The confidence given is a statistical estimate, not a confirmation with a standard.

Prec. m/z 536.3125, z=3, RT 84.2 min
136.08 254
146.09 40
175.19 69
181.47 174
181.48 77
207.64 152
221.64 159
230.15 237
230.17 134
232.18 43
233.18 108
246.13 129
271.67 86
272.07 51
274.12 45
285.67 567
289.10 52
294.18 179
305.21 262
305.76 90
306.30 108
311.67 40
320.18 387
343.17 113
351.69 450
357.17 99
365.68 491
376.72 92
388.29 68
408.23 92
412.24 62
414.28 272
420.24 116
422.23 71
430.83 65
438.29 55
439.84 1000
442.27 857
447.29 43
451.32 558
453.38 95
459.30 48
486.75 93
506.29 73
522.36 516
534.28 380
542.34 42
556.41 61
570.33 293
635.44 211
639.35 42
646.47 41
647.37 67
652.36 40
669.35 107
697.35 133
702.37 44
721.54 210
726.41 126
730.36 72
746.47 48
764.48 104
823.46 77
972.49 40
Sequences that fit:
  [TMTpro]-HQC[Carbamidomethyl]LELAK[TMTpro] (99%)
Modifications: a TMTpro tag on the N-terminus, carbamidomethylation on C3 and a TMTpro tag on K8 | Monoisotopic mass: 1605.9158 Da | Error: -0.1 ppm | Cleavages seen: 7 of 7 | Neutral mass: 1605.916 Da
What each peak is: b1^2 = 221.64, internal C[Carbamidomethyl]L-CO = 246.13, internal C[Carbamidomethyl]L = 274.12, b2^2 = 285.67, internal QC[Carbamidomethyl] = 289.10, cleaved tag = 305.21, b3-NH3^2 = 357.17, b3^2 = 365.68, a1 = 414.28, b4^2 = 422.23, b1 = 442.27, y1 = 451.32, b5^2 = 486.75, y2 = 522.36, b6-H2O^2 = 534.28, a2 = 542.34, b2 = 570.33, y3 = 635.44, a3 = 702.37, b3 = 730.36, y4-H2O = 746.47, y4 = 764.48, b5 = 972.49

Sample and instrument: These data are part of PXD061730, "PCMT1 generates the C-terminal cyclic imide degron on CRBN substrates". The study covers Homo sapiens and Mus musculus. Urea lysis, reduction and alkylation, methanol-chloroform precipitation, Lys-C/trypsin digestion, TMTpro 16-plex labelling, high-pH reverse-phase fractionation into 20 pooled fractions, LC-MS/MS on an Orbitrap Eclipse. The digesting enzyme was trypsin. Spectra were acquired by HCD fragmentation; the instrument was Orbitrap Eclipse.